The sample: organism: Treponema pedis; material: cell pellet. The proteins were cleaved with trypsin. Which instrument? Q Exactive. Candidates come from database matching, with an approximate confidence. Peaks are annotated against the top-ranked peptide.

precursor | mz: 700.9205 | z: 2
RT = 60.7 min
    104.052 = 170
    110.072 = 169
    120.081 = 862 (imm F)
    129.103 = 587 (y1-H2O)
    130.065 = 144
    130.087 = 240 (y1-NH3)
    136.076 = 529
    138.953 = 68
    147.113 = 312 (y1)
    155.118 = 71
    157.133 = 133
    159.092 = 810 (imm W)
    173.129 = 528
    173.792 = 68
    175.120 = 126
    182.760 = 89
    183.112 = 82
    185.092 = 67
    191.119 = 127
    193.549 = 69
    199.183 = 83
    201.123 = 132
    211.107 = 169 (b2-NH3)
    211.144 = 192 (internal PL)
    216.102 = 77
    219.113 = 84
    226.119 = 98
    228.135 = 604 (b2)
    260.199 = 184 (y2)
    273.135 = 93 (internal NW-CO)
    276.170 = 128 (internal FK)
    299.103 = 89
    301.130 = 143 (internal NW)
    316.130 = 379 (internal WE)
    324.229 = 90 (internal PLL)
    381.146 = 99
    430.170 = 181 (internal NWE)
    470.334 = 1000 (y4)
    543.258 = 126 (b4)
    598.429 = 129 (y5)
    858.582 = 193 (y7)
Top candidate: INWEIFKPLLK
Assignment confidence: 99%
Formula: C70H109N15O15
Theoretical neutral mass: 1399.8228 Da
Mass error: +2.6 ppm
Backbone bonds with an ion: 6 of 10
Neutral mass: 1399.826 Da
Stretches of unproven order: I1-N2, W3-E4, I5-F6, P8-L9